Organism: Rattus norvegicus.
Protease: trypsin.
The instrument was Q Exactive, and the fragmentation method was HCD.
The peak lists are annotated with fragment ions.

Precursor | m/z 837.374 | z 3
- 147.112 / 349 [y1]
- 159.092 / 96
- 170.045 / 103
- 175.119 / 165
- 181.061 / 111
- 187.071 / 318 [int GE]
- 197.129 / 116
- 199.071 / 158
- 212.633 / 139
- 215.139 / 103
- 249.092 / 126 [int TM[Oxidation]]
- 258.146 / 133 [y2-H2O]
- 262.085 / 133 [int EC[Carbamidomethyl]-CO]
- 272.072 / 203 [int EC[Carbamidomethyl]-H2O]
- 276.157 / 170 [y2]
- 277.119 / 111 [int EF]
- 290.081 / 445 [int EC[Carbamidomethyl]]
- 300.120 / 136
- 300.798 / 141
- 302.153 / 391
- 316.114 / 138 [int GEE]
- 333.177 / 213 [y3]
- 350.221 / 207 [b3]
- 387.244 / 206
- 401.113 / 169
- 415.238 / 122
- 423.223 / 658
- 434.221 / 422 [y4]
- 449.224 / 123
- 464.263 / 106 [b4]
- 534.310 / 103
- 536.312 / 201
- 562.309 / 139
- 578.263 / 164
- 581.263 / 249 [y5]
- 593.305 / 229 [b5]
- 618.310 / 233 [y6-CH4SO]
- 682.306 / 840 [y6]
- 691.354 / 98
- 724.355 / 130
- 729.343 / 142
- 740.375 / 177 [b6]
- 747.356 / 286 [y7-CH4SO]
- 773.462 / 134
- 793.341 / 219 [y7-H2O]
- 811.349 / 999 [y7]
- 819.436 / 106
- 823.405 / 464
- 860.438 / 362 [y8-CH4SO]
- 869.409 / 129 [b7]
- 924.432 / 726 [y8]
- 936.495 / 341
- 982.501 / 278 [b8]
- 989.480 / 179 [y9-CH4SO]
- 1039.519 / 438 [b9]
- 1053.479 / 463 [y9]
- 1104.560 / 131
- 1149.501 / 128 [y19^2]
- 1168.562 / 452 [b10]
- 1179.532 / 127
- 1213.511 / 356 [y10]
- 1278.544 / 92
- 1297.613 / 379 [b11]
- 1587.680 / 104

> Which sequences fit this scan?
VIHNEFT[Formyl]LGEEC[Carbamidomethyl]ELETM[Oxidation]TGEK
Estimated confidence: 85%
Other contenders: other, 15%

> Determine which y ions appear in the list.
y1, y2, y3, y4, y5, y6, y7, y8, y9, y10 and y19.

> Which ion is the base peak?
That's y7 at m/z 811.349, in other words the last 7 residues (ETMTGEK), charge 1+.